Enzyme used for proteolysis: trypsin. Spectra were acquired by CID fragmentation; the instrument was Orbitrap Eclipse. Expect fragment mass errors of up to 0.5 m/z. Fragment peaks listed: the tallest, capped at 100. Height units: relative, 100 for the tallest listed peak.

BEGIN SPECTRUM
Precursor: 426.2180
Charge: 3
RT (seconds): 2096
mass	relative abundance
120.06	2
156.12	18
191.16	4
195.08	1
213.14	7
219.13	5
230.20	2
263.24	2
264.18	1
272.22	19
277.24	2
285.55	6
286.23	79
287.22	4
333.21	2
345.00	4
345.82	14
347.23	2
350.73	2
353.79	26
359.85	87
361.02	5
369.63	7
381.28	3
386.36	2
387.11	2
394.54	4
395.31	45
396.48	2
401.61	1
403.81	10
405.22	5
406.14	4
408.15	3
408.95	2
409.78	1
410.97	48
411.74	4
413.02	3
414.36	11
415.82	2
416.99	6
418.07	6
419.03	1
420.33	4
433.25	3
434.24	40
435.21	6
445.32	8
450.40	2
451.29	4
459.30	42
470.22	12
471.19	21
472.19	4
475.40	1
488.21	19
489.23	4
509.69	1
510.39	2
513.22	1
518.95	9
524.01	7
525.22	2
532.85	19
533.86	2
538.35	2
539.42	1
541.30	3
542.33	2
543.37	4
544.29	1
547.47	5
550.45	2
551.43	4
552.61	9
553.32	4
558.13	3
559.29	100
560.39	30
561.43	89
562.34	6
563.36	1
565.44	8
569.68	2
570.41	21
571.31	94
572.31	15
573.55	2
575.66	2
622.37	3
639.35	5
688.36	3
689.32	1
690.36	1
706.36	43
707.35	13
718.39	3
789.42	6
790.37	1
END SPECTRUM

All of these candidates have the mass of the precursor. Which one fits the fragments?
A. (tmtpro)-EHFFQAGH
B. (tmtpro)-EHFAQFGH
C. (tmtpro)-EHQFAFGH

Candidate B, (tmtpro)-EHFAQFGH. b and y ions that find a matching peak: 14 for A, 16 for B and 11 for C.

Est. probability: 99%
Marked peaks:
- y(1)+, 156.12
- y(2)+, 213.14
- b(2)++, 286.23
- y(6)++, 353.79
- b(3)++, 359.85
- b(4)++, 395.31
- b(1)+, 434.24
- b(1)+ iso1, 435.21
- b(5)++, 459.30
- y(4)-NH3+, 471.19
- y(4)-NH3+ iso1, 472.19
- y(4)+, 488.21
- y(4)+ iso1, 489.23
- b(6)++, 532.85
- a(2)+, 543.37
- b(2)-H2O+, 553.32
- y(5)+, 559.29
- y(5)+ iso1, 560.39
- b(7)++, 561.43
- b(2)+, 571.31
- b(2)+ iso1, 572.31
- y(6)+, 706.36
- y(6)+ iso1, 707.35
- b(3)+, 718.39
- b(4)+, 789.42
- b(4)+ iso1, 790.37